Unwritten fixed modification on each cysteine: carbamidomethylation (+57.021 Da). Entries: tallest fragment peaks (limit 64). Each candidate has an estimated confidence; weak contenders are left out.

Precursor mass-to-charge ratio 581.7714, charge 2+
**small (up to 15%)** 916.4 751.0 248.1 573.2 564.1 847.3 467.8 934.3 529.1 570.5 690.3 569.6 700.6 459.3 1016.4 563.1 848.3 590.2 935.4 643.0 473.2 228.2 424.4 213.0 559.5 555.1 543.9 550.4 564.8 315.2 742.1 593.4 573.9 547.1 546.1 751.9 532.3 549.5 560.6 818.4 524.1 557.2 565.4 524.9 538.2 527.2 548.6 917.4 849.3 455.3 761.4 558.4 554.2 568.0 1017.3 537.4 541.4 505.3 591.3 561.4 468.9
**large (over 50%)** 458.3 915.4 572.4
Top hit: SCPGAGQQMVK
How sure: confident, 99%
Other contenders: nothing close
Molecular formula: C46H79N15O16S2 | Precursor mass error: +1.0 ppm | Matched intensity: 60% | Measured neutral mass: 1161.528 Da | Stretches of unproven order: S1-C2, P3-A5, G6-Q7, Q8-V10
Labelled peaks: 458.3: y9++; 915.4: y9; 572.4: parent-H2O++; 916.4: y9 iso1; 248.1: b2; 690.3: y6; 1016.4: b10; 473.2: b5; 228.2: y2-H2O; 1017.3: b10 iso1; 505.3: y4

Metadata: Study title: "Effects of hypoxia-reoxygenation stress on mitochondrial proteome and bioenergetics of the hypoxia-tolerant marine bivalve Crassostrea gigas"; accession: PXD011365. Species of origin: Magallana gigas. Peptides were produced with trypsin as the protease. Fragment masses are of low resolution, good to about 0.5 m/z.